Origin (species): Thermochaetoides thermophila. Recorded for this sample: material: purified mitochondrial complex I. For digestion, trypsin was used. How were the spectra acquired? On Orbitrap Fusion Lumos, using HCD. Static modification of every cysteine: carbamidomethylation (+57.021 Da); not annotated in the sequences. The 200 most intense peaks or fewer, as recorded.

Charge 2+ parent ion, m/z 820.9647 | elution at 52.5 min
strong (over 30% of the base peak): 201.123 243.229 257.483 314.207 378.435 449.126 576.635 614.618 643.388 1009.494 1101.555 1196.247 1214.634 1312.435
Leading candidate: SILLLEDVDAALVNR
Estimated confidence: very likely
PTMs: none; Chemical formula: C72H125N19O24; Theoretical neutral mass: 1639.9145 Da; Bond coverage: 5 of 14; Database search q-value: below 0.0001; From protein: Putative mitochondrial chaperone protein (CTHT_0056430, G0SC96); Organism: Chaetomium thermophilum
Marked peaks: b2 at 201.123 | b3 at 314.207 | y6 at 643.388 | y10 at 1101.555 | y11 at 1214.634